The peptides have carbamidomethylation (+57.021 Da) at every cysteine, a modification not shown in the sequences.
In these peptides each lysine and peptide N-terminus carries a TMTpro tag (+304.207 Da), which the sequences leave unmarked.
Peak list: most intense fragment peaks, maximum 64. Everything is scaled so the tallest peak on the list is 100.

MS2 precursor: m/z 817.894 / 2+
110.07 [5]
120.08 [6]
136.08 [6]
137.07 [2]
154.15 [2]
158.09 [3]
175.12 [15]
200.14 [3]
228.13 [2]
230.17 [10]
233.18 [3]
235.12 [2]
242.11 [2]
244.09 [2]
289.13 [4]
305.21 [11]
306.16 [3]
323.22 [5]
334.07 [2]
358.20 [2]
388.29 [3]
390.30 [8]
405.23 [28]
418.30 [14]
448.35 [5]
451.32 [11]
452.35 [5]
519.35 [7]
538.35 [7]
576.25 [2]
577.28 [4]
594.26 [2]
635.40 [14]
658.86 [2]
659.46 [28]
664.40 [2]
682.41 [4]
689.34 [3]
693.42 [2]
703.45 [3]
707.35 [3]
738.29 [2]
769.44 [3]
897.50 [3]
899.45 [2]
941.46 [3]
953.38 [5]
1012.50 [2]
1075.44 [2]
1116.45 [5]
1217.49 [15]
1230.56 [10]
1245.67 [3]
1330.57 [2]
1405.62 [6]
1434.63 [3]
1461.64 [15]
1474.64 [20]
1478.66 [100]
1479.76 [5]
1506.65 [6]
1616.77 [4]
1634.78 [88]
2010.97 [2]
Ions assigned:
175.12 y1 +R
306.16 y2 +M
405.23 y3 +V
577.28 y5 +GD
953.38 y8 +SQ(deam)C
1116.45 y9 +Y
1217.49 y10 +T
418.30 b1 +I
519.35 b2 +T
682.41 b3 +Y
769.44 b4 +S
1230.56 b8
158.09 y1-NH3
289.13 y2-NH3
664.40 b3-H2O
390.30 a1
1634.78 p
136.08 imm(Y)
305.21 intact tag
Best hit: ITYSQ(deam)CGDVMR, probability 45%

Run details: Sample origin: Python bivittatus. Recorded for this sample: material: heart ventricle tissue; mixed: pooled feeding timepoints (TMT multiplex). Peptides were produced with trypsin as the protease. The mass spectrometer used for acquisition was Q Exactive HF-X. Where isotope peaks gave a fragment's charge, it was converted to its singly charged m/z.